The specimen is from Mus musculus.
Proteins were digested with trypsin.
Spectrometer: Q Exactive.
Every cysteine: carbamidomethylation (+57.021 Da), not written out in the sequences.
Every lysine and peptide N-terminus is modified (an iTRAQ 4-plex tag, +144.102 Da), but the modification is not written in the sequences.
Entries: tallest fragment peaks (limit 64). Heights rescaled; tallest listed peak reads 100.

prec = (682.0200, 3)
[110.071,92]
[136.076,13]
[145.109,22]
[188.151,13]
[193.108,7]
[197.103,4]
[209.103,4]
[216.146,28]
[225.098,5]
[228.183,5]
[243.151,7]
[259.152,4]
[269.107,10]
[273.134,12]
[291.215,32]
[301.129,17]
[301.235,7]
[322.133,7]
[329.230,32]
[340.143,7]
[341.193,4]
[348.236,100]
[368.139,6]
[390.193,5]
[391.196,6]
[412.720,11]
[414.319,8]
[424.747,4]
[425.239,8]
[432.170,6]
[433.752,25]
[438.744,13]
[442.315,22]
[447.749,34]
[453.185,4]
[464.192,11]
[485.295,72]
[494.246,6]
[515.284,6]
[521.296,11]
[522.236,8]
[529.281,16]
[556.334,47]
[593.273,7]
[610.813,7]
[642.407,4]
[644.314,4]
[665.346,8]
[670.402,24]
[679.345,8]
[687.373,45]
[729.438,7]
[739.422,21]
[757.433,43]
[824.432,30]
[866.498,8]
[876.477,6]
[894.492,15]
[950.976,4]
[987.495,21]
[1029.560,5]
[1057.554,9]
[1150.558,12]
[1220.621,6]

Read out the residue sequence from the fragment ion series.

The 3+ precursor at m/z 682.0200 corresponds to a neutral mass of 2043.038 Da.

With water plus a proton (19.018) as the starting point, the y ladder from the C-terminus reads:
y1 291.215: +272.197 = K(+144.10)
y2 348.236: +57.021 = G
y3 485.295: +137.059 = H
y4 556.334: +71.039 = A
y5 687.373: +131.039 = M
y6 824.432: +137.059 = H
y7 987.495: +163.063 = Y
y8 1150.558: +163.063 = Y
Subtract the last y ion from the whole peptide (MH+): 893.49 = residues left unassigned

b ladder as read from the N-terminus, with a proton (1.007) as the base:
b1 216.146: +215.139 = A with the terminal +144.10
b2 329.230: +113.084 = L/I
b3 442.315: +113.085 = L/I
b5 670.402: +228.087 = a gap that fits M + P, or N + N (order open)
b6 757.433: +87.031 = S
b7 894.492: +137.059 = H
b8 1057.554: +163.062 = Y
b9 1220.621: +163.067 = Y

Reading, N- to C-terminus: ALL<228.087>SHYYHMAHGK (unresolved stretches are given as masses). Leu and Ile weigh the same, so both are written L.

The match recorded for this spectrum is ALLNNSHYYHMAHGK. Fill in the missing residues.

- NN: calculated 228.086, observed 228.087
Calculated mass 2043.035 Da; observed 2043.038 Da.

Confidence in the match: very high, 99%
Annotated peaks:
348.236	y2
110.071	Imm-H
485.295	y3
556.334	y4
687.373	y5
757.433	b6
447.749	b7^2+
291.215	y1
329.230	b2
824.432	y6
216.146	b1
670.402	b5
442.315	b3
145.109	cleaved tag
987.495	y7
739.422	b6-H2O
301.129	internal HY
529.281	b8^2+
894.492	b7
136.076	Imm-Y
188.151	a1
438.744	b7-H2O^2+
273.134	internal HY-CO
1150.558	y8
412.720	y6^2+
464.192	internal HYY
269.107	internal HM
1057.554	b8
866.498	a7
414.319	a3
679.345	b10^2+
340.143	internal HMA
301.235	a2
243.151	y3^2+
729.438	a6
610.813	b9^2+
494.246	y7^2+
432.170	internal YHM
1220.621	b9
876.477	b7-H2O
1029.560	a8
225.098	internal SH
644.314	y9^2+
209.103	internal AH
197.103	internal SH-CO
453.185	internal NNSH
642.407	a5